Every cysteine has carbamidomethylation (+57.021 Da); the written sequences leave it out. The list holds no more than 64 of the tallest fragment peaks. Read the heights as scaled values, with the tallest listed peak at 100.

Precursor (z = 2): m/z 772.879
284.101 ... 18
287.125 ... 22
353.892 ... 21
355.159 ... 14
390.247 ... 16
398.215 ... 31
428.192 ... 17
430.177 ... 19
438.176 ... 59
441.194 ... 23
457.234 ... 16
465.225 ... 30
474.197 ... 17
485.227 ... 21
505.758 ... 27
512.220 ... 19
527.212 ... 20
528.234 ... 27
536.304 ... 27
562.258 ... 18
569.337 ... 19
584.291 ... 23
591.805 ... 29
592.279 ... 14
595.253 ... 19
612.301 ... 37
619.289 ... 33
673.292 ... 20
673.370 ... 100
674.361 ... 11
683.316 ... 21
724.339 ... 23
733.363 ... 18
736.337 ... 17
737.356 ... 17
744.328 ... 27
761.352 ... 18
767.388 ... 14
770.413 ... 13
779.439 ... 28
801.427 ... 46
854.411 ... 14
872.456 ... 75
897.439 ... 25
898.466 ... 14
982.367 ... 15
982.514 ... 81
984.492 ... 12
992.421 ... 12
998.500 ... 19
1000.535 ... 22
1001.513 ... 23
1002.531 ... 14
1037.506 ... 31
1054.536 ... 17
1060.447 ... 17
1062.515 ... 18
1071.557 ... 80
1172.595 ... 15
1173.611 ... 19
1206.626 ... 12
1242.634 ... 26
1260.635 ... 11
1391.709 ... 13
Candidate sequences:
1. [+26.0157]-AGMSTAQAQHFLEK - 45%
Precursor neutral mass: 1543.743 Da
Explained peaks: y4 (536.304); y5 (673.370); y6 (801.427); y7 (872.456); y8 (1000.535); y9 (1071.557); y10 (1172.595); y13(2+) (724.339); b5 (474.197); b7 (673.292); b8 (744.328); y8-H2O (982.514); y9-NH3 (1054.536); b10-NH3 (992.421); int HFL (398.215)

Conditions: The sample material stems from Mus musculus. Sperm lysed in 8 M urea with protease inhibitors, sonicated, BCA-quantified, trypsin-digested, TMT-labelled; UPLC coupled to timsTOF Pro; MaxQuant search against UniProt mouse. Sample details: material: sperm from caudal epididymis; time: 8 weeks old; multiplexed genotypes: Tmem232 knockout and wild type. Digestion enzyme: trypsin. MS used: timsTOF Pro. Note that fragments of known charge are reported as if singly charged.